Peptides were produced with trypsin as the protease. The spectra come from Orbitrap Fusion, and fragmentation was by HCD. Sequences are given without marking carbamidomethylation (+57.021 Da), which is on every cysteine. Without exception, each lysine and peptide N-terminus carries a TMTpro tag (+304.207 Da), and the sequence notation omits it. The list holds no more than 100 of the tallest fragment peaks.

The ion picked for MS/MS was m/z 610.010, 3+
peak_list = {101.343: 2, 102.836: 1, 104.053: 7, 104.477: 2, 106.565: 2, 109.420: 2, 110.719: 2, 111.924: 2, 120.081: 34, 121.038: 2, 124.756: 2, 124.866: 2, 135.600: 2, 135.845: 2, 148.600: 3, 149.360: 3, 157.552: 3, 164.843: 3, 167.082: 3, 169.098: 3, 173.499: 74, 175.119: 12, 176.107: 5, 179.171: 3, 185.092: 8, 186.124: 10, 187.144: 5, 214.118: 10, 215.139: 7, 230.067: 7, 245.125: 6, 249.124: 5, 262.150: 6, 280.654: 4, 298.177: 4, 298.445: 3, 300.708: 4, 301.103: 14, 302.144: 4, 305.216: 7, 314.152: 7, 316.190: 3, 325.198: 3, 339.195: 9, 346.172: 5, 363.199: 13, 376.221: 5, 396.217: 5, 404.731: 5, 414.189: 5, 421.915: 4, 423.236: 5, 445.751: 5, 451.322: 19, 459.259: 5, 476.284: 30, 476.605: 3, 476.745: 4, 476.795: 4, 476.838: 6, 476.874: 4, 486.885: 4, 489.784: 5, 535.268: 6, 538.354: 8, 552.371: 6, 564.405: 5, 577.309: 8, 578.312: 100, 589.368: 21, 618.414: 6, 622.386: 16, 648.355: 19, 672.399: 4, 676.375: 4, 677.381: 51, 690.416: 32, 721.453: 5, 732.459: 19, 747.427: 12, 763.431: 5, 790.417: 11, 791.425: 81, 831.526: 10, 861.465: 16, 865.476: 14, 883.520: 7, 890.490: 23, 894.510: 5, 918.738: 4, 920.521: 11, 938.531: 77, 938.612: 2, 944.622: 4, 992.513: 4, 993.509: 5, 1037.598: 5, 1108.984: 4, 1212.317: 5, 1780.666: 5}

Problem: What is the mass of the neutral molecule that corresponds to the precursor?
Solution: 1827.008 Da, the result of (m/z minus 1.00728) times 3.

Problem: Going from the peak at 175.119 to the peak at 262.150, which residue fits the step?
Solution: The spacing of 87.031 matches serine (S), whose residue mass is 87.032.

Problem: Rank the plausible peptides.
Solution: GTDVNVFTTILTSR (prob. 99%)

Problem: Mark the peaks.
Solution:
175.119	y1
262.150	y2
363.199	y3
476.284	y4
589.368	y5
690.416	y6
938.531	y8
1037.598	y9
578.312	b3
677.381	b4
791.425	b5
890.490	b6
245.125	y2-NH3
346.172	y3-NH3
459.259	y4-NH3
672.399	y6-H2O
920.521	y8-H2O
763.431	a5
186.124	int(VN-CO)
187.144	int(TI-CO)
214.118	int(VN)
215.139	int(TI)
249.124	int(FT)
298.177	int(TTI-H2O)
316.190	int(TTI)
120.081	imm F
305.216	tag ion

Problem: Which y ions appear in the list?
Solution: y1, y2, y3, y4, y5, y6, y8 and y9.

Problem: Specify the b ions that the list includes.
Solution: b3, b4, b5 and b6.

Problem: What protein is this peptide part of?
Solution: Annexin A1 (Anxa1, P10107), residues 215 to 228.

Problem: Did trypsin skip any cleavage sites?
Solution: Missed sites: 0.